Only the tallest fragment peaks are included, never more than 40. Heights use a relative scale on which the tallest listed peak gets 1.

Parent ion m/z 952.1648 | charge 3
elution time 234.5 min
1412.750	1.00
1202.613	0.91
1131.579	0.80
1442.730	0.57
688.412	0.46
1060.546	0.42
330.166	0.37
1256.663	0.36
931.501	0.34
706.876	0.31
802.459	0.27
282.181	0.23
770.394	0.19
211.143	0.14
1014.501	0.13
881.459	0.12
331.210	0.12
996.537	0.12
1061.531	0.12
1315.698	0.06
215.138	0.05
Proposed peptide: TLDVGGDKPLPYWPIAAEENPFLGVR
Posterior probability: 0.99
Close rivals: none close
PTMs: none; Monoisotopic mass: 2853.4701 Da; Bond coverage: 14 of 25; From protein: phosphoenolpyruvate--protein phosphotransferase (fruB, Q88PQ5); Location: 721-746; Precursor neutral mass: 2853.473 Da
Assigned peaks: 211.14 [PL internal], 215.14 [b2], 282.18 [PIA internal], 330.17 [b3], 331.21 [y3], 688.41 [y6], 706.88 [y13^2+], 770.39 [b14^2+], 802.46 [y7], 881.46 [y15^2+], 931.50 [y8], 996.54 [b10], 1060.55 [y9], 1131.58 [y10], 1202.61 [y11], 1256.66 [b12], 1315.70 [y12], 1412.75 [y13], 1442.73 [b13]

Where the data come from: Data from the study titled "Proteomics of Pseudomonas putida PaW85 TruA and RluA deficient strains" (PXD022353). This sample is of Pseudomonas putida KT2440 origin. Protein digestion was performed with trypsin. Measurements were performed with LTQ Orbitrap XL as the instrument.